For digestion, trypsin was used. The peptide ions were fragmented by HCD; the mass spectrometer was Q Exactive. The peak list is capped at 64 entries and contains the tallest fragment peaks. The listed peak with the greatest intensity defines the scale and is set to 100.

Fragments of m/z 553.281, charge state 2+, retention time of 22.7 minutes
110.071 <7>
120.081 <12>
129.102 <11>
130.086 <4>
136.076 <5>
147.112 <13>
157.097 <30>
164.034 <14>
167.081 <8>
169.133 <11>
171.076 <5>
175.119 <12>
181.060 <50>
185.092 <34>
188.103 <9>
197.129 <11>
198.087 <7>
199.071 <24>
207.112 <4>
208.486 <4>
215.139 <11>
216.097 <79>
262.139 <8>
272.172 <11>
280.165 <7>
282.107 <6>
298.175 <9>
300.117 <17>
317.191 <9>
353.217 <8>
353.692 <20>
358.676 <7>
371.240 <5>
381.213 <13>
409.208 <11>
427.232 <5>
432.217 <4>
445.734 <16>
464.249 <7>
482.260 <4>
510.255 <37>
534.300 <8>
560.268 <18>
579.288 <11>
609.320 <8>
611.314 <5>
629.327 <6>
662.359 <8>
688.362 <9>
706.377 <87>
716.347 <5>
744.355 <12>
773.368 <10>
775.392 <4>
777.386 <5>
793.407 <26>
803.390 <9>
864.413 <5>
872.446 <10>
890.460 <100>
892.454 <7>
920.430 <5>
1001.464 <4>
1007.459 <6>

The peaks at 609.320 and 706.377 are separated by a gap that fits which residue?
A residue mass of 97.053, that of proline (P), matches the observed gap of 97.057.

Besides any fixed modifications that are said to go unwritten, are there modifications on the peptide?
No, there is none to report.

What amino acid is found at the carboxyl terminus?
K (lysine).

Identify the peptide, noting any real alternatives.
* SQPSPVTFDK [99%]

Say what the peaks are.
- y1, 147.112
- y2, 262.139
- y3, 409.208
- y4, 510.255
- y5, 609.320
- y6, 706.377
- y6^2+, 353.692
- y7, 793.407
- y8, 890.460
- y8^2+, 445.734
- b2, 216.097
- y1-H2O, 129.102
- y1-NH3, 130.086
- y6-H2O, 688.362
- y7-H2O, 775.392
- y8-H2O, 872.446
- b2-H2O, 198.087
- b2-NH3, 199.071
- a2, 188.103
- internal PS-CO, 157.097
- internal PS-H2O, 167.081
- internal PV-CO, 169.133
- internal PS, 185.092
- internal PV, 197.129
- internal PVT-H2O, 280.165
- internal PVT, 298.175
- internal PSPV, 381.213
- internal PSPVT, 482.260
- internal PVTFD, 560.268
- internal PSPVTF, 629.327
- immonium F, 120.081

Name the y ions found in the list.
y1, y2, y3, y4, y5, y6, y7 and y8.

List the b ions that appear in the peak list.
b2.

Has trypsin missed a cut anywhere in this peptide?
Zero missed sites.

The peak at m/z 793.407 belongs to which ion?
The ion y7 accounts for m/z 793.407: the last 7 residues (SPVTFDK), charge 1+.